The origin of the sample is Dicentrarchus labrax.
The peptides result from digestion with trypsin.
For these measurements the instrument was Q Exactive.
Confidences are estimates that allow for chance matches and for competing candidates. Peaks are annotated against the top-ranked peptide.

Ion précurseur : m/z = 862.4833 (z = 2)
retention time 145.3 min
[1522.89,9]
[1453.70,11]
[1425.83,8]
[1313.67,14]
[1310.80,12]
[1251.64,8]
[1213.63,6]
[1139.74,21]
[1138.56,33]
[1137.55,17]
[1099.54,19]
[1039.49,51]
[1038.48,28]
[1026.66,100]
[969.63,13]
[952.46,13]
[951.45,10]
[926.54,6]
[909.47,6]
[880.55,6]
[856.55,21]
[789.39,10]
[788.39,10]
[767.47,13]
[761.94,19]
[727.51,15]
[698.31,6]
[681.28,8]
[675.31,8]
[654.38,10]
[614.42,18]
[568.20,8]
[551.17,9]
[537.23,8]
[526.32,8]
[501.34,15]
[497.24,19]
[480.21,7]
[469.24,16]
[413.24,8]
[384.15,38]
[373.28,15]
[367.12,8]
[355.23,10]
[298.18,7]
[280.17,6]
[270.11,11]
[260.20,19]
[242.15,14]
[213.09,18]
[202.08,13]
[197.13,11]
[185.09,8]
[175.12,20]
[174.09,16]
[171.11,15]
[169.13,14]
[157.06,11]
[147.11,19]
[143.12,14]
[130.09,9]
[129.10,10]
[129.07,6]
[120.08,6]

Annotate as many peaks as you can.
147.11 -> y1 +K, 260.20 -> y2 +I, 373.28 -> y3 +I, 501.34 -> y4 +Q, 614.42 -> y5 +L, 727.51 -> y6 +I, 856.55 -> y7 +E, 969.63 -> y8 +L, 1026.66 -> y9 +G, 1139.74 -> y10 +I, 1310.80 -> y12 +GN, 1425.83 -> y13 +D, 1522.89 -> y14 +P, 761.94 -> y14^2, 202.08 -> b2 +NS, 698.31 -> b7, 129.10 -> y1-H2O, 130.09 -> y1-NH3, 568.20 -> b6-NH3, 681.28 -> b7-NH3, 174.09 -> a2, 270.11 -> internal-PDG, 355.23 -> internal-ILQ, 384.15 -> internal-PDGN, 413.24 -> internal-IGLE, 497.24 -> internal-PDGNI

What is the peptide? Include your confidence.
NSPDGNIGLEILQIIK, probability 99%

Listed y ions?
y1, y2, y3, y4, y5, y6, y7, y8, y9, y10, y12, y13 and y14.

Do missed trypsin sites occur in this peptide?
No missed cleavages.

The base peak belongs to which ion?
Peak m/z 1026.66 -> y9: the last 9 residues (GLEILQIIK), charge 1+.